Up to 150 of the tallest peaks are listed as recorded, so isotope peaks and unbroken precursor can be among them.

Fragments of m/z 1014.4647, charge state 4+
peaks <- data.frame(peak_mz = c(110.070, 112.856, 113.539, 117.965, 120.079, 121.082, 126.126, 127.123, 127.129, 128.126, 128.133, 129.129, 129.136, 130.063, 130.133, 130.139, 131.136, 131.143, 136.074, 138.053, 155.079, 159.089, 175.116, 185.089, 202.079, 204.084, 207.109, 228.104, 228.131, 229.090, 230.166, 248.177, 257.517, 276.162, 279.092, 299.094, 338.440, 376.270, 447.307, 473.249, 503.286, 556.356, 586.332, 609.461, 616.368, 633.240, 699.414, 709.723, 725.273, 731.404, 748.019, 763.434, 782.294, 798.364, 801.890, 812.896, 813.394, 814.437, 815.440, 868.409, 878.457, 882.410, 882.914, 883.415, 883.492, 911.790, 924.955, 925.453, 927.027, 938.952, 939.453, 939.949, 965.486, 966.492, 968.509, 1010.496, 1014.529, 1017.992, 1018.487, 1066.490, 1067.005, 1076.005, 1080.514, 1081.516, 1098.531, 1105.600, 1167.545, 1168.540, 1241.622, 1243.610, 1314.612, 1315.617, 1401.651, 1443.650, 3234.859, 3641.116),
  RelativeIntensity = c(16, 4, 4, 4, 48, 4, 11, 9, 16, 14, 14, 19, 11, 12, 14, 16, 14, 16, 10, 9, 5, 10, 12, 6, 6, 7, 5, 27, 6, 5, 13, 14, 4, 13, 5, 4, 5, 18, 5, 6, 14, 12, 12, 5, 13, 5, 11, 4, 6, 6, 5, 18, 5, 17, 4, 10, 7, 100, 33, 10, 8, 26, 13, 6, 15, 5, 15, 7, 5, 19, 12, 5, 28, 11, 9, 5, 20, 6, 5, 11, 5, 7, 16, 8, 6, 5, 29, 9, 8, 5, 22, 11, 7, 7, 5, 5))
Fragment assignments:
110.07 → imm. H
120.08 → imm. F
121.08 → imm. F isotope
126.13 → reporter ion
127.12 → reporter ion
127.13 → reporter ion
128.13 → reporter ion
128.13 → reporter ion
129.13 → reporter ion
129.14 → reporter ion
130.13 → reporter ion
130.14 → reporter ion
131.14 → reporter ion
131.14 → reporter ion
155.08 → internal PG
159.09 → imm. W
175.12 → y1
202.08 → internal NS
228.13 → internal NL
229.09 → internal NN
230.17 → cleaved tag
276.16 → y2
473.25 → b2
503.29 → y4
586.33 → b3
616.37 → y5
699.41 → b4
763.43 → y6
798.36 → b13²⁺
814.44 → b5
815.44 → b5 isotope
878.46 → y7
882.41 → b15²⁺
882.91 → b15²⁺ isotope
883.42 → b15²⁺ 2nd isotope
938.95 → b16²⁺
939.45 → b16²⁺ isotope
939.95 → b16²⁺ 2nd isotope
965.49 → y8
966.49 → y8 isotope
968.51 → b7
1066.49 → b18-H2O²⁺
1080.51 → y9
1081.52 → y9 isotope
1167.55 → y10
1168.54 → y10 isotope
1241.62 → b10
1314.61 → y11
1315.62 → y11 isotope
1401.65 → b11
1443.65 → y12
Proposed sequence: [+229.1629]-ENLLDPGMAAC[+57.0215]HGPALWSFNNSEFSDSDFLNITR
Estimated confidence: 99%
Not ruled out: none
PTMs: a TMT 6/10/11-plex tag on the N-terminus and carbamidomethylation on C11
Molecular formula: C175[13C]4H265N46[15N]O57S2
Calculated monoisotopic mass: 4053.8828 Da
Precursor mass error: -13.1 ppm
Explained intensity: 70%
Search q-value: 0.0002
Protein: Sacsin (Sacs, Q9JLC8)
Position in protein: 1509-1542
Organism: Mus musculus
Neutral mass: 4053.830 Da

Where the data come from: Sample: Mus musculus. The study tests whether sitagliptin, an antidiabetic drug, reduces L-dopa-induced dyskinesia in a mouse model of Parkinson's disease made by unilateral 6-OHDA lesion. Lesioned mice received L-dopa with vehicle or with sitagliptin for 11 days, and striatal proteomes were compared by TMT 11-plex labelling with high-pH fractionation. Experimental condition: run type: fraction series; material: striatum; mixed conditions: vehicle + L-dopa and sitagliptin + L-dopa; fraction: fraction 05. Proteolysis: trypsin. MS2 spectra: HCD, acquired on Orbitrap Exploris 240.